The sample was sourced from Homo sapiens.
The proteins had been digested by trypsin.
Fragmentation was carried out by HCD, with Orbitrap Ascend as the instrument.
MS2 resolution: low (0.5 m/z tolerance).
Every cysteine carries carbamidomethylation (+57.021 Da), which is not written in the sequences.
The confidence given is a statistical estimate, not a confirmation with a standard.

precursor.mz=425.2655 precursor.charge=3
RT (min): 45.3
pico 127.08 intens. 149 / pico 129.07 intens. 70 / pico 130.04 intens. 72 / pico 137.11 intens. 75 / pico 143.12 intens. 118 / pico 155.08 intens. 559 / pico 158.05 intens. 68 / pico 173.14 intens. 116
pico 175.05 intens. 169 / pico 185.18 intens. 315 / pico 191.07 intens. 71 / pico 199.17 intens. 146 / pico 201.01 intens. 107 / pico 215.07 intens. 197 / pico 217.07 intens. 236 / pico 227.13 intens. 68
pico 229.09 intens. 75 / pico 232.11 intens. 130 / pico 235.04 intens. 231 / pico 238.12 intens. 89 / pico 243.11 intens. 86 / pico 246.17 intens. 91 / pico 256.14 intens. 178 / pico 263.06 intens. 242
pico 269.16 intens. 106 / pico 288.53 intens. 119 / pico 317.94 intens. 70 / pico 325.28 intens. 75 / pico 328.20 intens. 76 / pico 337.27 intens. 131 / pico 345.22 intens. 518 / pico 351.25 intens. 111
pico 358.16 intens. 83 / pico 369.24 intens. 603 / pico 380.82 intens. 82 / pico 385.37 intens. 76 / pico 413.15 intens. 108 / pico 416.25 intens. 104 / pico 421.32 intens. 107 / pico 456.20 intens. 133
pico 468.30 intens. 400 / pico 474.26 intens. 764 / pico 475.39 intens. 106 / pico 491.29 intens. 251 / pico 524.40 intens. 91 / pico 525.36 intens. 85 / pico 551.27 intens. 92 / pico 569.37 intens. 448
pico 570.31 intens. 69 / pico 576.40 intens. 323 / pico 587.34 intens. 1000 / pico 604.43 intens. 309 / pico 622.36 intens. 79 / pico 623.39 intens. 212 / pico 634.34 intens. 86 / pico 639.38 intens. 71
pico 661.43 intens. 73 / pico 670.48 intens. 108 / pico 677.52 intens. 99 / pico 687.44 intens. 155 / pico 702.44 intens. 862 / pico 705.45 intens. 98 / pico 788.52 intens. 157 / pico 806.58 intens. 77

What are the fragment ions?
143.12 (a2), 185.18 (y1), 238.12 (y2-H2O), 246.17 (b5(2+)), 256.14 (y2), 337.27 (b3), 351.25 (y3-H2O), 369.24 (y3), 416.25 (b4-H2O), 468.30 (y4), 474.26 (b5-NH3), 475.39 (b5-NH3 M+1), 491.29 (b5), 569.37 (y5), 570.31 (y5 M+1), 604.43 (b6), 670.48 (y6), 687.44 (b7-H2O), 705.45 (b7), 806.58 (b8)

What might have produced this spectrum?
{"GIR[Label:13C(6)15N(4)]PGLTTVLAR[Label:13C(6)15N(4)]": "99%"}

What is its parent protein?
DnaJ homolog subfamily C member 11 (DNAJC11, Q9NVH1), residues 249 to 260.